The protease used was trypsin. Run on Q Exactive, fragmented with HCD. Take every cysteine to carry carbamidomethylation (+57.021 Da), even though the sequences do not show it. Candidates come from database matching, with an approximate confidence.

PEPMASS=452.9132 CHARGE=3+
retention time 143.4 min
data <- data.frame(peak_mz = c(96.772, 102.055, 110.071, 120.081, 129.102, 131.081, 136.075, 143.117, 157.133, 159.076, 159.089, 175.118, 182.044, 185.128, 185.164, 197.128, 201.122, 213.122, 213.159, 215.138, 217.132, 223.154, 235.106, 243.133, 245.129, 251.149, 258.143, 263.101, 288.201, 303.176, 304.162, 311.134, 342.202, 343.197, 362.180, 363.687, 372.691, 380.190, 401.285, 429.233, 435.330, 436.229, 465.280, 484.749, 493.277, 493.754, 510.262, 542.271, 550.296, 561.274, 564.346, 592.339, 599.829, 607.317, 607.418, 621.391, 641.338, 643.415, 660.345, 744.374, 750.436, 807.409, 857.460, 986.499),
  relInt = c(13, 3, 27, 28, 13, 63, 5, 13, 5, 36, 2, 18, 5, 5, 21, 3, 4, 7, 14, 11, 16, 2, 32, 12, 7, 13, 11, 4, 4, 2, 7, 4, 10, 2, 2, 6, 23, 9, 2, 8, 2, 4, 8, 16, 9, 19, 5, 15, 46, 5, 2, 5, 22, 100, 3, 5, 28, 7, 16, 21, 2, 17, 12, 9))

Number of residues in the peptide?
The peptide has 12 residues.

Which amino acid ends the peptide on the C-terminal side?
R, that is, arginine.

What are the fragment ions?
* 175.118 = y1 +R
* 510.262 = y4 +FST
* 607.317 = y5 +P
* 304.162 = y5²⁺
* 744.374 = y6 +H
* 372.691 = y6²⁺
* 857.460 = y7 +L
* 429.233 = y7²⁺
* 986.499 = y8 +E
* 493.754 = y8²⁺
* 550.296 = y9²⁺ +I
* 599.829 = y10²⁺ +V
* 159.076 = b2 +SA
* 258.143 = b3 +V
* 363.687 = y6-H2O²⁺
* 484.749 = y8-H2O²⁺
* 131.081 = a2
* 185.164 = internal VI-CO
* 213.159 = internal VI
* 215.138 = internal IE-CO
* 217.132 = internal PF-CO
* 223.154 = internal LH-CO
* 235.106 = internal FS
* 243.133 = internal IE
* 245.129 = internal PF
* 251.149 = internal LH
* 342.202 = internal VIE
* 362.180 = internal ELH-H2O
* 380.190 = internal ELH
* 493.277 = internal IELH
* 102.055 = imm E
* 110.071 = imm H
* 120.081 = imm F

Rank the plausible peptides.
* SAVIELHPFSTR [99%]

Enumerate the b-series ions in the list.
b2 and b3.